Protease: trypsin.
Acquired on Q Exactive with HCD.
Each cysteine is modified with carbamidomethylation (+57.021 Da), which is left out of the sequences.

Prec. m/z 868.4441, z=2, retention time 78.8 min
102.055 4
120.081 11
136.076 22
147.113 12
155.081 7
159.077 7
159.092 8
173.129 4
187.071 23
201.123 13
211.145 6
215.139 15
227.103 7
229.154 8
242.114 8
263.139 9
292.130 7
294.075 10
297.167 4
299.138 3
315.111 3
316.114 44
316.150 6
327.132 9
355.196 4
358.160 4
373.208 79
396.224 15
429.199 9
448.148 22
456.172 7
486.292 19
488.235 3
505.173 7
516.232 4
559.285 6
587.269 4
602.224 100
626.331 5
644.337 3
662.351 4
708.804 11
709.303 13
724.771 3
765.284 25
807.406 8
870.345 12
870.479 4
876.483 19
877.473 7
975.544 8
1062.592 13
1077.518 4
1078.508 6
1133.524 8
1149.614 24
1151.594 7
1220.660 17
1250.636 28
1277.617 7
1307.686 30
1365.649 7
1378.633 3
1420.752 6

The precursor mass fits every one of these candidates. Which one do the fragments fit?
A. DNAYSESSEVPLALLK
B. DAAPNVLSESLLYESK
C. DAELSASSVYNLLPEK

The answer is C.

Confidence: confident, 99%
Ions assigned: y3 = 373.208 | b3 = 316.114 | y12 = 1307.686 | y10 = 1149.614 | b2 = 187.071 | immonium Y = 136.076 | y4 = 486.292 | y7 = 876.483 | y11 = 1220.660 | int. LS = 201.123 | y9 = 1062.592 | y1 = 147.113 | int. VY = 263.139 | b4 = 429.199 | y8 = 975.544 | a2 = 159.077 | int. PE = 227.103 | int. LP = 211.145 | int. LS-CO = 173.129 | y3-H2O = 355.196 | immonium E = 102.055 | b6 = 587.269 | b5 = 516.232 | a5 = 488.235